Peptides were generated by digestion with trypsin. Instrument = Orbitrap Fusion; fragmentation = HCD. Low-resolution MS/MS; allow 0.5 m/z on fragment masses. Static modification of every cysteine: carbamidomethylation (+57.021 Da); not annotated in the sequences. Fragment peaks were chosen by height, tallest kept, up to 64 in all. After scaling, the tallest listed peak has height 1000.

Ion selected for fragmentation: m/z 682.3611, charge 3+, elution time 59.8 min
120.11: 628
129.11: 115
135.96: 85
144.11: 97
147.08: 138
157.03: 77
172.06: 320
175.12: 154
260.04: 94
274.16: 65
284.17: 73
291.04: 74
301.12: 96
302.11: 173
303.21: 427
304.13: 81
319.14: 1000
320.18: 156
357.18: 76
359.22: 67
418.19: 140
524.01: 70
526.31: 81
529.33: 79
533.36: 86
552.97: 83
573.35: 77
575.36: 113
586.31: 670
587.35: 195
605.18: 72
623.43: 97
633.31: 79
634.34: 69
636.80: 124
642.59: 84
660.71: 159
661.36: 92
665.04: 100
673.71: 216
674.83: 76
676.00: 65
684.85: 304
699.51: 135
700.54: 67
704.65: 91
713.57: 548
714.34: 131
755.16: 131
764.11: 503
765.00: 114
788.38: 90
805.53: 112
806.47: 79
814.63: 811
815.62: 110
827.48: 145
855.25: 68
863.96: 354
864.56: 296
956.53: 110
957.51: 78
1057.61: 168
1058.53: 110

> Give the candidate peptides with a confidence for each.
NGFVTTGPTLTEQLPADKR
ID confidence: very high, 99%
Also possible: -

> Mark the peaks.
120.11 immonium F, 144.11 a2, 157.03 y1-H2O, 172.06 b2, 175.12 y1, 301.12 b3-H2O, 302.11 b3-NH3, 303.21 y2, 319.14 b3, 418.19 y3 or b4, 529.33 y9++, 586.31 y5, 587.35 y5 M+1, 636.80 y11++, 665.04 b13-H2O++, 673.71 b13++, 684.85 y12++, 699.51 y6, 700.54 y6 M+1, 713.57 y13++, 764.11 y14++, 805.53 b16-H2O++ or y15-H2O++, 814.63 y15++ or b16++, 827.48 y7, 863.96 y16++, 956.53 y8, 957.51 y8 M+1, 1057.61 y9, 1058.53 y9 M+1

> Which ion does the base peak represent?
That's b3 at m/z 319.14, in other words the first 3 residues (NGF), charge 1+.

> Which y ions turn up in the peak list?
y1, y2, y5, y6, y7, y8, y9, y11, y12, y13, y14 and y16.

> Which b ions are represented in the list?
b2, b3 and b13.

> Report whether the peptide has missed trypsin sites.
1 found, after K18.